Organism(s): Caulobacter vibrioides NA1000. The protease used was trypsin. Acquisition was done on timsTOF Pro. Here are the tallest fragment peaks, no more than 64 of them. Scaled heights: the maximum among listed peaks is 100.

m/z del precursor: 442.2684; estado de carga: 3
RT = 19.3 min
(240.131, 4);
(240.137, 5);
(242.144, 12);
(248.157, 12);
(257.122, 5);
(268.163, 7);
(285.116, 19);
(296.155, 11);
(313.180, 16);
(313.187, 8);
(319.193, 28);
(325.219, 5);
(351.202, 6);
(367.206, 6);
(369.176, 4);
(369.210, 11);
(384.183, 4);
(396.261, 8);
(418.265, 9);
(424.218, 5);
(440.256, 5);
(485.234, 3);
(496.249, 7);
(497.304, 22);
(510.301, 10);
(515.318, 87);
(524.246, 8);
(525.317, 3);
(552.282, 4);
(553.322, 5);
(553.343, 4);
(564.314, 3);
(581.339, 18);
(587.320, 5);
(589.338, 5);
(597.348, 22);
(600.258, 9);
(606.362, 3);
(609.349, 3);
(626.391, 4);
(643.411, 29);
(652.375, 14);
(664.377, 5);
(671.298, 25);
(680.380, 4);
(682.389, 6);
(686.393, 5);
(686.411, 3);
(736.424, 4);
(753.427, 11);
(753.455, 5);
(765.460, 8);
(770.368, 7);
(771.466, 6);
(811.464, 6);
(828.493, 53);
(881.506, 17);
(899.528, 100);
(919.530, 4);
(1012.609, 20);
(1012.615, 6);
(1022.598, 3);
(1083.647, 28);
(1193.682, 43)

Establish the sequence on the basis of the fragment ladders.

Precursor m/z = 442.2684, charge = 3+, neutral mass = 1323.783 Da.

y ladder, starting at 19.018 for water plus a proton, read from the C-terminus:
y2 248.157: +229.139 = a gap (could be K + T, in either order)
y3 319.193: +71.036 = A
y4 418.265: +99.072 = V
y5 515.318: +97.053 = P
y6 643.411: +128.093 = K
y7 771.466: +128.055 = Q
y8 828.493: +57.027 = G
y9 899.528: +71.035 = A
y10 1012.615: +113.087 = L/I
y11 1083.647: +71.032 = A
From the final y ion to the whole peptide (MH+): 241.14 = a gap (could be L/I + Q, in either order)

Here is the b series, read from the N-terminus and starting from a proton (1.007):
b 313.187: +312.180 = a stretch of undetermined residues
b 497.304: +184.117 = a gap (could be A + L/I, in either order)
b 682.389: +185.085 = a gap (could be A + N, or G + Q, in either order)

These steps get as far as [241.14 Da]ALAGQKPVA[229.139 Da], leaving the gaps open. Each L may be isoleucine.

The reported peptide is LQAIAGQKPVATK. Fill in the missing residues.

Gap 241.14 -> LQ (241.143)
Gap 229.139 -> TK (229.143)
The peptide's calculated mass is 1323.787 Da.

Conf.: very strong
Assigned peaks:
| m/z | ion |
|---|---|
| 248.157 | y2 |
| 257.122 | int AGQ |
| 268.163 | int PVA |
| 296.155 | b3-NH3 |
| 313.187 | b3 |
| 319.193 | y3 |
| 369.210 | int PVAT |
| 396.261 | int KPVA |
| 418.265 | y4 |
| 497.304 | b5 |
| 515.318 | y5 |
| 581.339 | b12-NH3++ |
| 597.348 | y12-H2O++ |
| 606.362 | y12++ |
| 626.391 | y6-NH3 |
| 643.411 | y6 |
| 664.377 | b7-H2O |
| 682.389 | b7 |
| 753.455 | y7-H2O |
| 771.466 | y7 |
| 811.464 | y8-NH3 |
| 828.493 | y8 |
| 881.506 | y9-H2O |
| 899.528 | y9 |
| 1012.615 | y10 |
| 1083.647 | y11 |
| 1193.682 | y12-H2O |